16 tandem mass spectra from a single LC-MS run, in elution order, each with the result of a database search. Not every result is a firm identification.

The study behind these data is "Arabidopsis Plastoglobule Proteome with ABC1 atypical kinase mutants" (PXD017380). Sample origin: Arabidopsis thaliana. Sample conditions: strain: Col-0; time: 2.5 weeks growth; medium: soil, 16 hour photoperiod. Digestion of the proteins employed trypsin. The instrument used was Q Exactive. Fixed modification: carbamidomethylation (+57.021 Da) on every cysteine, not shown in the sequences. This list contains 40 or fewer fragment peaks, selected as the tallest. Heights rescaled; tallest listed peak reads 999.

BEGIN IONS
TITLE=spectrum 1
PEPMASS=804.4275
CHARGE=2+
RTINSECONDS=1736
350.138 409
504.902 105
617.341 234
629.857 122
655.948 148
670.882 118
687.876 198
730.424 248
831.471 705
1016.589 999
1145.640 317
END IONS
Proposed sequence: AYDLEGKTIGTVGAGR
Confidence: 90%
Mods: none | Share of listed intensity explained: 84% | Bond coverage: 6 of 15 | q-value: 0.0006 | Order taken from the database: A1-D3, G6-K7, G10-R16
Fragment matches:
b(3)	350.14
y(7)	617.34
y(13)^2	629.86
y(8)	730.42
y(9)	831.47
y(11)	1016.59
y(12)	1145.64

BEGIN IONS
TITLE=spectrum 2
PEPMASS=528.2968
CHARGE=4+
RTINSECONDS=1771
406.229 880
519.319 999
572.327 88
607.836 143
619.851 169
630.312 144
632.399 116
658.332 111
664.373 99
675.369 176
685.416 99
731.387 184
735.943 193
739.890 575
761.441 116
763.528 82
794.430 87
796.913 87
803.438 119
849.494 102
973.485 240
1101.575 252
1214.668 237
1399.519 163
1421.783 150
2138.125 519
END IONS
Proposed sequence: TYLKTNKPQFQEIIASTK
Confidence: 90%
Mods: none | Share of listed intensity explained: 53% | Bond coverage: 5 of 17 | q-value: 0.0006 | Order taken from the database: T1-K7, P8-Q11, A15-K18
Fragment matches:
y(4)	406.23
y(5)	519.32
y(6)	632.40
b(11)^2	675.37
b(12)-17^2	731.39
b(12)^2	739.89
y(7)	761.44
y(14)-17^2	794.43
b(7)	849.49

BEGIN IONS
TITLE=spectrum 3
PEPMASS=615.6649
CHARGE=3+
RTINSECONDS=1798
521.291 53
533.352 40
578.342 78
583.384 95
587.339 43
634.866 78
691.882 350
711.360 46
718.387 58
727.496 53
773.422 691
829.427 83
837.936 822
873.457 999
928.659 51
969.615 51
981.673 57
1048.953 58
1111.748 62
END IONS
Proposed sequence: VAEYNNIRGQLNAINR
Confidence: 90%
Mods: none | Share of listed intensity explained: 82% | Bond coverage: 6 of 15 | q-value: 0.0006 | Order taken from the database: N6-I7, R8-R16
Fragment matches:
y(9)^2	521.29
y(11)^2	634.87
y(12)^2	691.88
y(13)^2	773.42
y(14)-17^2	829.43
y(14)^2	837.94
y(15)^2	873.46

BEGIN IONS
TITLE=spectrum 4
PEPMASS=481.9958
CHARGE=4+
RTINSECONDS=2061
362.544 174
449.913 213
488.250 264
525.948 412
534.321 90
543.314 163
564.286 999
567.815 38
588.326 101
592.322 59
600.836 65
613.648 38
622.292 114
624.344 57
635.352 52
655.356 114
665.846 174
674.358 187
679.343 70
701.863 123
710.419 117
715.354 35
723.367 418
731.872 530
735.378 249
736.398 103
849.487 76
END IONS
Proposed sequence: SFDIDFDERLENIRR
Confidence: 90%
Mods: none | Share of listed intensity explained: 73% | Bond coverage: 6 of 14 | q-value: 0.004 | Order taken from the database: S1-F2, E8-R15
Fragment matches:
y(8)^3	362.54
y(10)^3	449.91
y(11)^3	488.25
y(12)^3	525.95
y(8)^2	543.31
y(13)^3	564.29
y(9)-17^2	592.32
y(9)^2	600.84
y(10)-17^2	665.85
y(10)^2	674.36
y(11)-17^2	723.37
y(11)^2	731.87

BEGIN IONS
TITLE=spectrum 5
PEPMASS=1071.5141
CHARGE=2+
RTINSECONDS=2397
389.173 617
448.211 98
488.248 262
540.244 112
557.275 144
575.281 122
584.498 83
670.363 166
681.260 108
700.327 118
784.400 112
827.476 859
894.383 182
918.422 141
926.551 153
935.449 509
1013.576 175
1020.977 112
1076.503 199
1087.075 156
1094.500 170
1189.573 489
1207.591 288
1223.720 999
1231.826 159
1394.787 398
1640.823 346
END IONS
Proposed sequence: not identified

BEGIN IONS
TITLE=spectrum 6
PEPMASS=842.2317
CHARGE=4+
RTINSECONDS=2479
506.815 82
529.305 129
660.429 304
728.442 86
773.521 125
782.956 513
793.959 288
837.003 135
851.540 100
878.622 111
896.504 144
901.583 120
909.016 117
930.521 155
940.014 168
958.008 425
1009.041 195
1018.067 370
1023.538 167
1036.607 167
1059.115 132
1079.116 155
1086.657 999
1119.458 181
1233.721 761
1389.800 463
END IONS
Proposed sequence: EGTLKPPVIKSSVDLPESVGVFGQQISLSLLK
Confidence: 90%
Mods: none | Share of listed intensity explained: 58% | Bond coverage: 8 of 31 | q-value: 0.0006 | Order taken from the database: E1-K5, P6-L15, P16-V19, G20-V21, G23-Q24, S27-K32
Fragment matches:
y(9)-17^2	506.82
b(5)	529.31
y(6)	660.43
y(7)	773.52
b(15)^2	782.96
y(8)	901.58
b(18)-18^2	930.52
b(20)-17^2	1009.04
y(10)	1086.66
y(11)	1233.72
y(13)	1389.80

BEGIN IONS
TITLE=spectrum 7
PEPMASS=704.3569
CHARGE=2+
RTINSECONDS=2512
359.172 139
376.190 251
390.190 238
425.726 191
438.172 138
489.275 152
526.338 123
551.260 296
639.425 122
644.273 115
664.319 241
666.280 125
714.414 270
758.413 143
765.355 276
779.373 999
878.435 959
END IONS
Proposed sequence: TWEILM[+15.9949]EGWVK
Confidence: 60%
Fragment matches:
y(4)	489.28
y(6)	765.36
y(7)	878.44

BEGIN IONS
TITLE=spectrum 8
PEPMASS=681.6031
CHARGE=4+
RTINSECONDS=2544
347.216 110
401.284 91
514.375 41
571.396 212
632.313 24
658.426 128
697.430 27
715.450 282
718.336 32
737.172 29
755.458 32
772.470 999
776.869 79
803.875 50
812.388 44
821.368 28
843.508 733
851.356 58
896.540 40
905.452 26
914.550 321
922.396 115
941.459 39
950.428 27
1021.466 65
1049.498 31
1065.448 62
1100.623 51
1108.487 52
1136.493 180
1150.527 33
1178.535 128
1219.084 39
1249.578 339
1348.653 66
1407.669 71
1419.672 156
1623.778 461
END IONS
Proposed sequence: GFGILDVGYRSEEEAWAAGGSGILLR
Confidence: 90%
Mods: none | Share of listed intensity explained: 67% | Bond coverage: 10 of 25 | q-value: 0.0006 | Order taken from the database: G1-E14, L24-R26
Fragment matches:
y(3)	401.28
y(4)	514.38
y(5)	571.40
y(6)	658.43
y(7)-18	697.43
y(7)	715.45
y(8)	772.47
b(14)^2	776.87
b(15)-17^2	803.88
b(15)^2	812.39
y(9)	843.51
y(10)-18	896.54
y(10)	914.55
y(11)	1100.62
b(15)	1623.78

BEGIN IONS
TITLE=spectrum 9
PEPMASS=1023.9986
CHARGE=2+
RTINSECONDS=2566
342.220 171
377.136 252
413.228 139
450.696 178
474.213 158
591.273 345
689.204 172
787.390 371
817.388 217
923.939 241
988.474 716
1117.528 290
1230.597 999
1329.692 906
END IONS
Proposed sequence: MNMLDLVLEGGSPVGTDNGK
Confidence: 90%
Mods: none | Share of listed intensity explained: 62% | Bond coverage: 6 of 19 | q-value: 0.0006 | Order taken from the database: M1-M3, L4-V7, G10-S12, P13-V14, G15-K20
Fragment matches:
b(3)	377.14
y(6)	591.27
y(8)	787.39
b(7)	817.39
y(11)	988.47
y(12)	1117.53
y(13)	1230.60

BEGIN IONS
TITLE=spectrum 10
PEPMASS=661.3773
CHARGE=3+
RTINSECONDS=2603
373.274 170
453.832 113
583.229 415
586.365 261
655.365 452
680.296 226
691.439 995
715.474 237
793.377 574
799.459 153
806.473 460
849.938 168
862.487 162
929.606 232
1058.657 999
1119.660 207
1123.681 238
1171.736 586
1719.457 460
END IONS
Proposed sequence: QLEDDPLLETLDKVILK
Confidence: 90%
Mods: none | Share of listed intensity explained: 81% | Bond coverage: 7 of 16 | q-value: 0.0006 | Order taken from the database: Q1-E3, P6-L7, T10-L11, D12-V14, I15-K17
Fragment matches:
y(3)	373.27
b(5)-18	583.23
y(10)^2	586.37
parent-18^3	655.37
b(6)-18	680.30
y(12)^2	691.44
y(6)	715.47
b(7)-18	793.38
y(14)^2	806.47
y(15)-17^2	862.49
y(8)	929.61
y(9)	1058.66
y(10)	1171.74

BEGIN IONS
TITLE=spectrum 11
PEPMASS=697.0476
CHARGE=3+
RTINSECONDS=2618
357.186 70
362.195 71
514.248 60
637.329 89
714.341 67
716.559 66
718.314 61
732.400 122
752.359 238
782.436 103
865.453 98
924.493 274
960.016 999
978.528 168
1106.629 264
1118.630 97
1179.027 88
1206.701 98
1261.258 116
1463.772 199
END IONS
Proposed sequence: GIAGDLVEEVKLIDQFTNK
Confidence: 90%
Mods: none | Share of listed intensity explained: 73% | Bond coverage: 8 of 18 | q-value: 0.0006 | Order taken from the database: G1-I2, G4-V7, E8-V10, Q15-K19
Fragment matches:
y(5)	637.33
y(12)^2	732.40
y(6)	752.36
y(7)	865.45
y(16)^2	924.49
y(17)^2	960.02
y(8)	978.53
y(9)	1106.63
y(12)	1463.77

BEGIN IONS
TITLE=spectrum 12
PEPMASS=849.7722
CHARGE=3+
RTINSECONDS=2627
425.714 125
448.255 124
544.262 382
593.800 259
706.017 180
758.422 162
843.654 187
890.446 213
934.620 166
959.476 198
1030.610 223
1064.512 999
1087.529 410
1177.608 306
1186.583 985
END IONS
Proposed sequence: NLDQKIMDEVIAISSEEAIETAK
Confidence: 60%
Fragment matches:
b(9)^2	544.26
b(10)^2	593.80
y(8)	890.45
y(9)-18	959.48
y(10)	1064.51
b(9)	1087.53
y(11)	1177.61
b(10)	1186.58

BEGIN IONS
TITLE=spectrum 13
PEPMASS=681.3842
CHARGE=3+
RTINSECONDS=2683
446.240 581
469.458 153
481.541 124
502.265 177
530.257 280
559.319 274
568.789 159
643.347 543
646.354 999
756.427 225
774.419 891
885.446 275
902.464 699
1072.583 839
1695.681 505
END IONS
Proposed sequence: ITPDFAVLLGLQQSLSPSR
Confidence: 90%
Mods: none | Share of listed intensity explained: 76% | Bond coverage: 6 of 18 | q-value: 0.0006 | Order taken from the database: I1-L9, G10-L11, S16-R19
Fragment matches:
y(4)	446.24
y(5)	559.32
internal PDFAVL	643.35
y(6)	646.35
y(7)	774.42
y(8)-17	885.45
y(8)	902.46
y(10)	1072.58

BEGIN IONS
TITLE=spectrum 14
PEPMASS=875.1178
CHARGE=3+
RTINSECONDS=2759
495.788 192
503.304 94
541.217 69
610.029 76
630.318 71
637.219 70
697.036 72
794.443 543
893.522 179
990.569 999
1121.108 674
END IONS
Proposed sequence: AFDYGDWIKVFGAYPVTATNLFK
Confidence: 60%
Fragment matches:
y(9)^2	495.79
y(7)	794.44
y(8)	893.52
y(9)	990.57

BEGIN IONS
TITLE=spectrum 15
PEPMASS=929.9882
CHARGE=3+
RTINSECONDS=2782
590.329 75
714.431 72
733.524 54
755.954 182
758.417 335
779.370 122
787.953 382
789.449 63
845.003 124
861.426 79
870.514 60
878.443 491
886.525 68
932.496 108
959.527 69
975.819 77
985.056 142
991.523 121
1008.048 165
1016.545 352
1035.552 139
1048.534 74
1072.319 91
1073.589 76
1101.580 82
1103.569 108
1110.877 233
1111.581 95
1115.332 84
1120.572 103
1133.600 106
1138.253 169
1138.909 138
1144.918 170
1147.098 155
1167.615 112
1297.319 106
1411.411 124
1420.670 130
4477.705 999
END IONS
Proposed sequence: unidentified

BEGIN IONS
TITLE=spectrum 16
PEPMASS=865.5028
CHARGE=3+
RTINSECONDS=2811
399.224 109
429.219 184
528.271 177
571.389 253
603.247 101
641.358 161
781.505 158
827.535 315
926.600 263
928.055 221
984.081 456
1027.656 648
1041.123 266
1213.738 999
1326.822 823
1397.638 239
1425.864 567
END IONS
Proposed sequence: GLESQIIEADIVLWTVGAKPLLTK
Confidence: 90%
Mods: none | Share of listed intensity explained: 75% | Bond coverage: 8 of 23 | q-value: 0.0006 | Order taken from the database: G1-I6, I7-I11, G17-K19, P20-K24
Fragment matches:
internal ADIV	399.22
y(5)	571.39
y(8)	827.54
y(9)	926.60
y(18)^2	984.08
y(10)	1027.66
y(11)	1213.74
y(12)	1326.82
y(13)	1425.86